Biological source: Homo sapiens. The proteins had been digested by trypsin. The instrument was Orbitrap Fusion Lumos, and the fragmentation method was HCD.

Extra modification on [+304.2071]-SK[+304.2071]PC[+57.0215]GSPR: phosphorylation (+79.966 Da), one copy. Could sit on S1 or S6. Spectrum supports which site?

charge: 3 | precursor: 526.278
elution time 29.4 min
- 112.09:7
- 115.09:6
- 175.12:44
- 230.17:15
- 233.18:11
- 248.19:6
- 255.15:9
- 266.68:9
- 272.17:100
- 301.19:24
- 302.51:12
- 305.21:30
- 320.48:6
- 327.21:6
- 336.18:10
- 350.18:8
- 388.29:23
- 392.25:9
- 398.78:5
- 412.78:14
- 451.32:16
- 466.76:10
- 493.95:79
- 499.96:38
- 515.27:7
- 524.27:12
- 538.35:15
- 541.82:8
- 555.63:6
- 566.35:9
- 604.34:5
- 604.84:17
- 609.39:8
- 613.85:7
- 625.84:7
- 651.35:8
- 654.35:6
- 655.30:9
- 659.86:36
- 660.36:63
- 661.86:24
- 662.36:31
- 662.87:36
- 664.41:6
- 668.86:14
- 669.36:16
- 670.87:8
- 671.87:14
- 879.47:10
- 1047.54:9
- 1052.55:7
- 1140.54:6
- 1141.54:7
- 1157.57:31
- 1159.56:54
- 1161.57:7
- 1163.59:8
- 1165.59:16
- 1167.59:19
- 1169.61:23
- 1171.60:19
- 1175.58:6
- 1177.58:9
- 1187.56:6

Evidence: b1 at 392.25 and b2++ at 412.78. Fits S6. Does not fit S1. The modification is located at S6, i.e. [+304.2071]-SK[+304.2071]PC[+57.0215]GS[+79.9663]PR.

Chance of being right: 99%
Ions assigned: imm(R-NH3) at 112.09 | y1 at 175.12 | y2-NH3 at 255.15 | y2 at 272.17 | intact tag at 305.21 | b1 at 392.25 | b2++ at 412.78 | b6-H3PO4++ at 604.34 | y6-H3PO4 at 655.30